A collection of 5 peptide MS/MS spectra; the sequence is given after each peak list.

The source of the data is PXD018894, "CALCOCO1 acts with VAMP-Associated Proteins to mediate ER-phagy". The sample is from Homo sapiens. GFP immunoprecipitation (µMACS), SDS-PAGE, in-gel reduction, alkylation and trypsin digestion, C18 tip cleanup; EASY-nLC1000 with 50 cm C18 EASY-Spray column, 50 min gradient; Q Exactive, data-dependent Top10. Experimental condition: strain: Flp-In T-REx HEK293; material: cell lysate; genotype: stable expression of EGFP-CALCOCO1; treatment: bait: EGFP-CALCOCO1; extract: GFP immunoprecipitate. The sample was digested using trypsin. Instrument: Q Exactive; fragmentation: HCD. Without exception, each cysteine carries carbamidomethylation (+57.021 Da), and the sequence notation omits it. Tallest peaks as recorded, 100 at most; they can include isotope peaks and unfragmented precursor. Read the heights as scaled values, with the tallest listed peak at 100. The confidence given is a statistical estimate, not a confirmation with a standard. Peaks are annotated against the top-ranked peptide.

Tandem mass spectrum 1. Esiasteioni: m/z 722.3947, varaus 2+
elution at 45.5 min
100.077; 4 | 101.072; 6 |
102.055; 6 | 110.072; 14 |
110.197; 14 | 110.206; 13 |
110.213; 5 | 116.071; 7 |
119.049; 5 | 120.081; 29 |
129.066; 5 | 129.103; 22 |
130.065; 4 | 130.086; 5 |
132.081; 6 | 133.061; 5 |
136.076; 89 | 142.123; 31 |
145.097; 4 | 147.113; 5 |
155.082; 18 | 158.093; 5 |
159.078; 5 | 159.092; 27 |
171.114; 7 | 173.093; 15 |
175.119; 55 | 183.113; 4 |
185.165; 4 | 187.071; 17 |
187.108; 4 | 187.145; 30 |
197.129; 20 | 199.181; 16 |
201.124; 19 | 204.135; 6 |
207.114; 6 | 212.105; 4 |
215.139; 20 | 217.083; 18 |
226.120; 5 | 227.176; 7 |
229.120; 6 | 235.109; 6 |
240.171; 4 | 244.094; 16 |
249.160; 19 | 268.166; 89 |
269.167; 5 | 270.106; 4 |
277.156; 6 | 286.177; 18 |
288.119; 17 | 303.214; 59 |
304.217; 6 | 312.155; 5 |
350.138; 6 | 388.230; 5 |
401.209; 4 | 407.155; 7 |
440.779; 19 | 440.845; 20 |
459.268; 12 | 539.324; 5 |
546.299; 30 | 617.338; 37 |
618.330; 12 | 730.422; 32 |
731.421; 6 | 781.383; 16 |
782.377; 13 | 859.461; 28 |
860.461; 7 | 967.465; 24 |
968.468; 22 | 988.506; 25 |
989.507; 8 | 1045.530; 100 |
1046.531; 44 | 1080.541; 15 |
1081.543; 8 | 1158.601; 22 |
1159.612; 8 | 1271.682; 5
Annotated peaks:
1045.530,y11
268.166,b3-H2O
175.119,y1
1046.531,y11 isotope
617.338,y7
730.422,y8
546.299,y6
859.461,y9
988.506,y10
1158.601,y12
155.082,b2-H2O
286.177,b3
173.093,b2
459.268,y5
989.507,y10 isotope
1159.612,y12 isotope
860.461,y9 isotope
731.421,y8 isotope
102.055,imm. E
269.167,b3-H2O isotope
158.093,y1-NH3
388.230,y4
145.097,a2
Leading candidate: ATLLGEELASAAAAR (secure)
Mass error: +1.3 ppm; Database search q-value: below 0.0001; Protein's organism: Homo sapiens; Neutral mass: 1442.775 Da; Order not shown by the fragments: A1-T2

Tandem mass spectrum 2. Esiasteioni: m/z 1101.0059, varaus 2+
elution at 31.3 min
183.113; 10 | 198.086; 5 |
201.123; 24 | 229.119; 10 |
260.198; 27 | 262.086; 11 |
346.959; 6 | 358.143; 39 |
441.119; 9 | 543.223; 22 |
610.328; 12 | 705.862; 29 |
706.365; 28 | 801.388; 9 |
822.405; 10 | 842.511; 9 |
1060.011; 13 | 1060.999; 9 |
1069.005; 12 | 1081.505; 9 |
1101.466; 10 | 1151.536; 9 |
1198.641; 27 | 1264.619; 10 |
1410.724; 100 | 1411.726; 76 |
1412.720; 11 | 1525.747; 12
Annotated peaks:
1410.724,y12
1411.726,y12 isotope
358.143,b3-H2O
705.862,y12++
706.365,y12++ isotope
260.198,y2
1198.641,y10
201.123,a2
543.223,b5-H2O
1069.005,p-CH4SO++
1525.747,y13
610.328,PDLQR internal
262.086,M(+15.99)N internal
1412.720,y12 2nd isotope
229.119,b2
801.388,y7
Leading candidate: EVM(+15.99)NADDPDLQRPDEEAIK (probable)
Mass error: +0.8 ppm; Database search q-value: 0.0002; Protein's organism: Homo sapiens; Neutral mass: 2199.997 Da; Order not shown by the fragments: E1-V2, M3-D6, P8-D9, L10-R12, P13-A17, I18-K19

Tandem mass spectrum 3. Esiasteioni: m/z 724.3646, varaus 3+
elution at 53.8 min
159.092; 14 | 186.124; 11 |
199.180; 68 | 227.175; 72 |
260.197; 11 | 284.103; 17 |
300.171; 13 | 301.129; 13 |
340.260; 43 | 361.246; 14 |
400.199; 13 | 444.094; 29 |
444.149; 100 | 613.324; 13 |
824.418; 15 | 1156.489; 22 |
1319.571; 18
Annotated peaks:
227.175,b2
199.180,a2
340.260,b3
1156.489,y10
1319.571,y11
824.418,y7
159.092,imm. W
361.246,y3
400.199,WNV internal
300.171,LW internal
301.129,WN internal
260.197,y2
Leading candidate: LILLWNVYGDCDNYATLK (probable)
Mass error: -2.3 ppm; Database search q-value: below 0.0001; Protein's organism: Homo sapiens; Neutral mass: 2170.072 Da; Order not shown by the fragments: L4-V7, G9-C11, D12-A15, L17-K18

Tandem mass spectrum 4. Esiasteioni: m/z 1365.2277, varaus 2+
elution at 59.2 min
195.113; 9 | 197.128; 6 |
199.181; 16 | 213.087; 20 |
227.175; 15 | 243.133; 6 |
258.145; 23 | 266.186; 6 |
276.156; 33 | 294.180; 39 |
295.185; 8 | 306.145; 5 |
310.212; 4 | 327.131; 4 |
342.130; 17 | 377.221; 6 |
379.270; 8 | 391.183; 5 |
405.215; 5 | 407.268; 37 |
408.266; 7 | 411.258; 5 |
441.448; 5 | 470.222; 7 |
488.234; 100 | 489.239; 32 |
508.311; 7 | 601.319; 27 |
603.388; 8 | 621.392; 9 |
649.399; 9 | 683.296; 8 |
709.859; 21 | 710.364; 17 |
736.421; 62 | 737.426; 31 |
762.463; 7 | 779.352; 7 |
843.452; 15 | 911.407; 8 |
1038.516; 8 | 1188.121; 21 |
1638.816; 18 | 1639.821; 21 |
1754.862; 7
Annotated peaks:
488.234,y4
294.180,PPV internal
407.268,PPVL internal
276.156,y2
489.239,y4 isotope
601.319,y5
258.145,y2-H2O
1639.821,y14 isotope
213.087,DP internal
1638.816,y14
342.130,PDE internal
199.181,a2
843.452,y7
227.175,b2
649.399,b6
195.113,PP internal
683.296,PNDENL internal
295.185,PPV internal isotope
470.222,y4-H2O
508.311,PPVLT internal
197.128,PV internal
243.133,LE internal
391.183,y3
411.258,PVLT internal
310.212,PVL internal
327.131,DPN internal
Leading candidate: LLEPPVLTLDPNDENLILEIPDEK (probable)
Mass error: -0.5 ppm; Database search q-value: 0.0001; Protein's organism: Homo sapiens; Neutral mass: 2728.441 Da; Order not shown by the fragments: E3-V6, L7-D10, P11-I17, L18-E19, E23-K24

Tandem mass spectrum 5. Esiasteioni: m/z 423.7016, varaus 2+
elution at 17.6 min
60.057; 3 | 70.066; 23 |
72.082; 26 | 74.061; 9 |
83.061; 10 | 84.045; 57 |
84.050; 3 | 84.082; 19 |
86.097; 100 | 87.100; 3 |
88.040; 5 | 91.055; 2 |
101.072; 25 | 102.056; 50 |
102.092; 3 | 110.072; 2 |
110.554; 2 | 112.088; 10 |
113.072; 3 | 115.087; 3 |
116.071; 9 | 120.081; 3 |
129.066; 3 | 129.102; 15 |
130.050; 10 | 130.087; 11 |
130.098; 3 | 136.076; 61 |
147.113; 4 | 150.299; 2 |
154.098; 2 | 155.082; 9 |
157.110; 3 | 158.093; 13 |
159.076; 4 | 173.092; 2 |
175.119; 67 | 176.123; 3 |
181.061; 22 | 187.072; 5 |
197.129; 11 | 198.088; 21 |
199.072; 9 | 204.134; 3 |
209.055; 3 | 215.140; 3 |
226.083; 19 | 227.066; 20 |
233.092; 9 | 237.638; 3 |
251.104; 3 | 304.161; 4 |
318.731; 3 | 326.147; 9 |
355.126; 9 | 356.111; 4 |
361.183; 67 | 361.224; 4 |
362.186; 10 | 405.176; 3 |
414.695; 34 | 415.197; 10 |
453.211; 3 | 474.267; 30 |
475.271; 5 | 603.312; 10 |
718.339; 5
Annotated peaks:
86.097,imm. L/I
175.119,y1
361.183,y3
84.045,imm. E-H2O
102.056,imm. E
414.695,p-H2O++
474.267,y4
101.072,a1
227.066,b2-NH3
226.083,b2-H2O
158.093,y1-NH3
415.197,p-H2O++ isotope
112.088,imm. R-NH3
362.186,y3 isotope
603.312,y5
355.126,b3-H2O
187.072,GE internal
475.271,y4 isotope
718.339,y6
88.040,imm. D
304.161,y2
159.076,GE-CO internal
356.111,b3-NH3
157.110,y1-H2O
237.638,y4++
176.123,y1 isotope
87.100,imm. L/I isotope
Leading candidate: QDELGER (secure)
Mass error: +0.9 ppm; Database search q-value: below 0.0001; Protein's organism: Homo sapiens; Neutral mass: 845.389 Da; Order not shown by the fragments: none